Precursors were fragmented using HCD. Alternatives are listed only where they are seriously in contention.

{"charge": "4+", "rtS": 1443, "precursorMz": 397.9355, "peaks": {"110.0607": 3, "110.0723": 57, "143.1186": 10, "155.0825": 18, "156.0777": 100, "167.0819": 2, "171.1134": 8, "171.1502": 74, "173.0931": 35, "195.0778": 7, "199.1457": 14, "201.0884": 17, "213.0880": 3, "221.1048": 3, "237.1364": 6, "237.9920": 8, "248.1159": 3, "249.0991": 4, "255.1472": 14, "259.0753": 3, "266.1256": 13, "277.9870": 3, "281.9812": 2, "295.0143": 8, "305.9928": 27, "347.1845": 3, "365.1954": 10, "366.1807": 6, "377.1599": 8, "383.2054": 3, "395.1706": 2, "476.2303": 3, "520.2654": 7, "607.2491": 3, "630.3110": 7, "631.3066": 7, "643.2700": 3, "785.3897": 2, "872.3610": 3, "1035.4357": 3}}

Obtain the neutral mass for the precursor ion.
That works out to 1587.713 Da: (m/z − 1.00728) × 4.

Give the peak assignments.
156.0777 = y1; 255.1472 = y2; 383.2054 = y3; 520.2654 = y4; 785.3897 = y6; 199.1457 = b2; 237.1364 = y2-H2O; 365.1954 = y3-H2O; 366.1807 = y3-NH3; 171.1502 = a2; 143.1186 = VA-CO internal; 171.1134 = VA internal; 173.0931 = AE-CO internal; 201.0884 = AE internal; 266.1256 = HQ internal; 377.1599 = EHQ-H2O internal; 395.1706 = EHQ internal; 110.0723 = immonium H

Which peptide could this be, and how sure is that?
VVAEM(ox)EEHQHQVH
P(correct): 99%

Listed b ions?
b2.

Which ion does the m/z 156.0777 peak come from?
m/z 156.0777 is assigned as y1, that is, the last residue (H), charge 1+.